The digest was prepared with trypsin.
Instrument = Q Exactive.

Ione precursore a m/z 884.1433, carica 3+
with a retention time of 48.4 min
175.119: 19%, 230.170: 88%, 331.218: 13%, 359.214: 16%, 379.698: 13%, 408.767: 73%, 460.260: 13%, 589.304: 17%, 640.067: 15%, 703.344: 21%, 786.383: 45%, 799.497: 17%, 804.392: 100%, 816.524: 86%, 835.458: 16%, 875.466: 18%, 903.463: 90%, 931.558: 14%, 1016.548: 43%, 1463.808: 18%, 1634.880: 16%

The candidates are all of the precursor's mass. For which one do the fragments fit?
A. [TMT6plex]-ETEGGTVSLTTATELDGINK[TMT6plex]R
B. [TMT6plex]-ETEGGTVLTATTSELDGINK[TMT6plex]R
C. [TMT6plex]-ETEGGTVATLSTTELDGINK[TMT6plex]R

Option: B; peptide: [TMT6plex]-ETEGGTVLTATTSELDGINK[TMT6plex]R.

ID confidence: confident
Ion assignments: {"175.119": "y1", "816.524": "y5", "408.767": "y5++", "931.558": "y6", "1634.880": "y13", "359.214": "b1", "460.260": "b2", "589.304": "b3", "703.344": "b5", "804.392": "b6", "903.463": "b7", "1016.548": "b8", "799.497": "y5-NH3", "786.383": "b6-H2O", "331.218": "a1", "875.466": "a7", "230.170": "intact tag"}